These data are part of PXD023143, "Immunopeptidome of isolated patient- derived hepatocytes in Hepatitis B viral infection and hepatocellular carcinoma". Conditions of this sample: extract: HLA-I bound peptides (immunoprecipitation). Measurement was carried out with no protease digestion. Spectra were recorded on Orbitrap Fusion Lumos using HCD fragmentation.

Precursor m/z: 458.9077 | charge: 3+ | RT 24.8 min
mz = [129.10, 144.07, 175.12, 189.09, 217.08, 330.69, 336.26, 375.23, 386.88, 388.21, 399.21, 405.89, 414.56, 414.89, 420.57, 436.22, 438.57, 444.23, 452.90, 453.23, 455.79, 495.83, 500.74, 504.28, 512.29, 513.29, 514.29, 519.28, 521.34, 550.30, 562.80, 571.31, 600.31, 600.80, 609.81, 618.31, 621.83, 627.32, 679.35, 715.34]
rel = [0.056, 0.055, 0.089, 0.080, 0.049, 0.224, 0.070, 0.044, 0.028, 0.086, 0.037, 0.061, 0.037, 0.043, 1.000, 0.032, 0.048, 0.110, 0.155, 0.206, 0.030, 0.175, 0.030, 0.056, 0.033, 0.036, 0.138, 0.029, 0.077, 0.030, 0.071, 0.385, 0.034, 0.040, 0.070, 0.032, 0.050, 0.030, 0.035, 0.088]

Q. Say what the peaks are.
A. 175.12 y1+ | 375.23 y3+ | 504.28 y4+ | 330.69 y5++ | 388.21 y6++ | 386.88 y9+++ | 420.57 y10+++ | 217.08 b2+ | 600.31 b5+ | 715.34 b6+ | 436.22 b7++ | 500.74 b8++ | 600.80 b10++ | 514.29 y8-NH3++ | 571.31 y9-NH3++ | 621.83 y10-NH3++ | 189.09 a2+ | 452.90 parent-H2O+++ | 453.23 parent-NH3+++

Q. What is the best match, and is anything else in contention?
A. DTNLRDREVTR, 99%